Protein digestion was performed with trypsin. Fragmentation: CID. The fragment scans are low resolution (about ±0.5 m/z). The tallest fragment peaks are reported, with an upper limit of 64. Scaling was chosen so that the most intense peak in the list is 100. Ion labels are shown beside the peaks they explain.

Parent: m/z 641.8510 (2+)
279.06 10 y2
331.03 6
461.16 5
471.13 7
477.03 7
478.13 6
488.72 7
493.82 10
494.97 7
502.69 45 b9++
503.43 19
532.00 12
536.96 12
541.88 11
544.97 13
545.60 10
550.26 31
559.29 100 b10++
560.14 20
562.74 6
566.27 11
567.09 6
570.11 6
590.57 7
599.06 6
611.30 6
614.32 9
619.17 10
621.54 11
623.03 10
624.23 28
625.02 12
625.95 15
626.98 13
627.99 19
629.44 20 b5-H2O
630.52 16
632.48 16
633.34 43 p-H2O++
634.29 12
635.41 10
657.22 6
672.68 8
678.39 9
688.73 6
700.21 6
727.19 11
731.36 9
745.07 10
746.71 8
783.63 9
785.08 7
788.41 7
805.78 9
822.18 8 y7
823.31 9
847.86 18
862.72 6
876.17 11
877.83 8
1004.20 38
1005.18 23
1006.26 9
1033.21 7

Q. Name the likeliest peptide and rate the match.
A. IHPLWGTAQLF, high, 90%

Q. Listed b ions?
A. b9 and b10.

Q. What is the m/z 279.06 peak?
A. For m/z 279.06, the assignment is y2: the last 2 residues (LF), charge 1+.